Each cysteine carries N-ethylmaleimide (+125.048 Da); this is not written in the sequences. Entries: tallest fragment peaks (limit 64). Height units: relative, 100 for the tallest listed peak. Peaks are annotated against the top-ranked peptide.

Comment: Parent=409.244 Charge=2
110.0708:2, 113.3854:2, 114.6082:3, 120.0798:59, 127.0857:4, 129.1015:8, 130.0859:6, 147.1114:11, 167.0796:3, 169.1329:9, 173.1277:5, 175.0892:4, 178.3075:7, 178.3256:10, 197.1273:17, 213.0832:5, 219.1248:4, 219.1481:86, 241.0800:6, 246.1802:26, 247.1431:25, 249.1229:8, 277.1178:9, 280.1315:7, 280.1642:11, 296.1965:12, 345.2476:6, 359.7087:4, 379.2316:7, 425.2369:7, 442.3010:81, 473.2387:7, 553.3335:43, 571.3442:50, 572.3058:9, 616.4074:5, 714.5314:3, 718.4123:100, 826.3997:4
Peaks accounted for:
147.1114	y1 +K
246.1802	y2 +V
345.2476	y3 +V
442.3010	y4 +P
571.3442	y5 +E
718.4123	y6 +F
359.7087	y6++
247.1431	b2 +VF
473.2387	b4 +EP
572.3058	b5 +V
129.1015	y1-H2O
130.0859	y1-NH3
553.3335	y5-H2O
219.1481	a2
169.1329	internal PV-CO
197.1273	internal PV
249.1229	internal FE-CO
277.1178	internal FE
296.1965	internal PVV
425.2369	internal EPVV
120.0798	imm. F
Candidates:
#1 VFEPVVK: confident, 99%
Modified residues: none
Elemental formula: C40H64N8O10
Theoretical neutral mass: 816.4745 Da
Matched intensity: 86%
Observed mass: 816.473 Da
Cleavage: one end was not made by the enzyme
Stretches of unproven order: none

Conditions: Species in the dataset: Yarrowia lipolytica and Rhodotorula toruloides. Experimental condition: strain: IFO0880; material: cells; method: label-free data-dependent acquisition, Orbitrap Fusion Lumos. Digested with trypsin. The method of fragmentation was HCD.